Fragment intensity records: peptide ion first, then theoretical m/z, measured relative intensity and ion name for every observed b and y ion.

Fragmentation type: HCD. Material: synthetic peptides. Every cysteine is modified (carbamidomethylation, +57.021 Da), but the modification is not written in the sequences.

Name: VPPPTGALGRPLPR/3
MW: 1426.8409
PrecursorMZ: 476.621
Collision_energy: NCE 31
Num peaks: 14
175.119 1 y1
197.128 8 b2
272.172 1 y2
294.181 1 b3
468.791 1 y9++
482.309 2 y4
519.314 3 y10++
567.841 35 y11++
616.367 100 y12++
664.893 6 y13++
695.431 1 y6
936.574 1 y9
1037.621 1 y10
1134.674 1 y11

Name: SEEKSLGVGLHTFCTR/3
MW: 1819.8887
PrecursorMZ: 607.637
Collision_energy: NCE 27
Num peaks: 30
175.119 13 y1
217.082 33 b2
346.124 11 b3
411.190 44 y6++
436.197 5 y3
444.227 3 b9++
467.732 4 y7++
474.219 3 b4
496.243 11 y8++
545.777 9 y9++
561.251 7 b5
569.299 24 b11++
574.287 34 y10++
583.266 30 y4
619.822 11 b12++
630.830 24 y11++
674.336 100 b6
674.346 100 y12++
684.313 59 y5
731.357 5 b7
738.393 43 y13++
802.914 43 y14++
821.372 25 y6
823.896 4 b15++
830.425 4 b8
887.447 12 b9
934.456 3 y7
991.478 7 y8
1000.531 17 b10
1147.568 4 y10

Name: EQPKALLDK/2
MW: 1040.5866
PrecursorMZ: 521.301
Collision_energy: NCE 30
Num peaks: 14
147.113 15 y1
258.108 24 b2
262.140 13 y2
375.224 5 y3
392.750 37 y7++
456.779 2 y8++
488.308 5 y4
554.293 1 b5
559.345 14 y5
667.377 1 b6
687.440 6 y6
780.461 2 b7
784.493 100 y7
895.488 3 b8

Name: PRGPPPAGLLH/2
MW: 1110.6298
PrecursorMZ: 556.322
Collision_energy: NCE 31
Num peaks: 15
156.077 100 y1
254.161 8 b2
269.161 22 y2
311.183 2 b3
365.703 8 b8++
422.245 5 b9++
439.266 2 y4
478.787 1 b10++
607.356 2 y6
673.378 2 b7
704.409 1 y7
730.399 14 b8
843.484 30 b9
858.483 6 y9
956.568 63 b10

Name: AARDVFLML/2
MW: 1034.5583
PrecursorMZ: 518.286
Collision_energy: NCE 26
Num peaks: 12
132.102 16 y1
263.142 27 y2
299.183 1 b3
330.677 3 b6++
376.226 1 y3
387.219 8 b7++
414.210 1 b4
452.739 2 b8++
513.278 3 b5
660.346 22 b6
773.430 100 b7
904.471 35 b8

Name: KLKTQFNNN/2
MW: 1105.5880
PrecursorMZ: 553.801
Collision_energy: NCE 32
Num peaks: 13
133.061 100 y1
242.186 45 b2
247.104 82 y2
361.147 14 y3
370.281 31 b3
487.775 22 b8++
508.215 13 y4
599.388 31 b5
746.456 70 b6
860.499 76 b7
865.416 56 y7
974.542 27 b8
978.500 30 y8

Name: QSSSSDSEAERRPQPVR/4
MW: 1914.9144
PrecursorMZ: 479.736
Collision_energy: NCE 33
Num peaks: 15
175.119 24 y1
216.098 11 b2
303.523 17 y7+++
370.216 21 y9+++
371.240 7 y3
442.241 88 y11+++
454.780 12 y7++
480.583 47 y12+++
509.594 64 y13+++
538.605 82 y14+++
554.820 5 y9++
567.615 100 y15+++
581.275 6 b16+++
596.352 11 y5
596.626 23 y16+++

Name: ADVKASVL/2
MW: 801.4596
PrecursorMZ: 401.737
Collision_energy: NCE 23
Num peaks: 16
132.102 100 y1
187.071 23 b2
231.170 5 y2
286.140 3 b3
286.656 2 b6++
308.705 2 y6++
318.202 1 y3
336.190 1 b7++
366.219 1 y7++
389.239 1 y4
414.235 6 b4
517.334 16 y5
572.304 25 b6
616.403 29 y6
671.372 41 b7
731.430 9 y7

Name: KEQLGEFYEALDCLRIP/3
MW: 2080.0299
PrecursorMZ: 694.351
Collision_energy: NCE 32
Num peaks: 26
116.071 84 y1
229.155 20 y2
258.145 4 b2
329.689 4 y5++
385.256 27 y3
386.203 7 b3
387.202 2 y6++
416.714 3 b7++
443.744 2 y7++
498.340 22 y4
499.287 9 b4
556.309 4 b5
562.767 6 b9++
598.285 6 b10++
658.370 53 y5
685.352 29 b6
773.397 100 y6
832.420 51 b7
886.482 39 y7
926.949 45 b15++
957.519 27 y8
983.491 7 b16++
995.483 19 b8
1086.561 9 y9
1124.526 17 b9
1195.563 17 b10

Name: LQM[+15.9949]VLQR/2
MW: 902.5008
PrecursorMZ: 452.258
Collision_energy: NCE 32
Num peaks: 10
175.119 72 y1
242.150 56 b2
303.178 36 y2
331.686 6 y5++
389.185 15 b3
395.716 21 y6++
416.262 43 y3
515.330 50 y4
662.365 100 y5
790.424 22 y6